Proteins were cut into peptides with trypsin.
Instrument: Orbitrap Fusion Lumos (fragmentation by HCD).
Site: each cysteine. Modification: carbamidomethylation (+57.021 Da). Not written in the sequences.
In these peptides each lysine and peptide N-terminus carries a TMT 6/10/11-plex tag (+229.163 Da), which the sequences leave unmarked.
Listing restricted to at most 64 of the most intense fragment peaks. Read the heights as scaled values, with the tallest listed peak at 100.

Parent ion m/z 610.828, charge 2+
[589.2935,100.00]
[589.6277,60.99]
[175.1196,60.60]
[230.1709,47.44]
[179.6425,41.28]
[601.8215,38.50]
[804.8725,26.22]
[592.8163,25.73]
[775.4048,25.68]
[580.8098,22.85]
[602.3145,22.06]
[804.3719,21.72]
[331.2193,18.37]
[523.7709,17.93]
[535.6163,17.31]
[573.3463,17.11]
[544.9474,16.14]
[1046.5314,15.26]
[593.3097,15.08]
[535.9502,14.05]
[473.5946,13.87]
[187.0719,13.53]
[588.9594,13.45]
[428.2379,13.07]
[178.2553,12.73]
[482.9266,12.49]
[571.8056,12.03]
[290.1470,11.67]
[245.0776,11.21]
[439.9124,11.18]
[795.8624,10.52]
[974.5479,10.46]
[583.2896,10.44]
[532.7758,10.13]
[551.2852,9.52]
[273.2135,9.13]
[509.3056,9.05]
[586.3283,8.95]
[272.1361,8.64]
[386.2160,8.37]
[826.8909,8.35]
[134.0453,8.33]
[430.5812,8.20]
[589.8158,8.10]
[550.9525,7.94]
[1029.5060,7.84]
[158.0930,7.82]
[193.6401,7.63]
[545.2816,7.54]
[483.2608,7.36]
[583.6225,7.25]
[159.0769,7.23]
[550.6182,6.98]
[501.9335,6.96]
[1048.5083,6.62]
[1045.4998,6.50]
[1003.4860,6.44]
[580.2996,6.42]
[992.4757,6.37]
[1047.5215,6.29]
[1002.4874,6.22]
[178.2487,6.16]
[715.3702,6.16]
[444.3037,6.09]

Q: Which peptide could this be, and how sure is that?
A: TIESDRDR
Conf.: 0.98

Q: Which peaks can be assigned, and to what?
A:
- y1-NH3, 158.09
- y1, 175.12
- tag ion, 230.17
- y2-H2O, 272.14
- y2, 290.15
- b1, 331.22
- y3-H2O, 428.24
- b2, 444.30
- b7(2+), 523.77
- b3, 573.35
- precursor-H2O(2+), 601.82
- precursor-NH3(2+), 602.31
- b5, 775.40
- b7-NH3, 1029.51
- b7, 1046.53

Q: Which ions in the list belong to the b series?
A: b1, b2, b3, b5 and b7.

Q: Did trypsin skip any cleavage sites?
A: Missed cleavages: 1; C-terminal to R6.

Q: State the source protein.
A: Ferrous iron transport protein B (Dhaf_3459, B8FQ16), residues 410 to 417.

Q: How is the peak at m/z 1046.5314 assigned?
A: Peak m/z 1046.5314 -> b7: the first 7 residues (TIESDRD), charge 1+.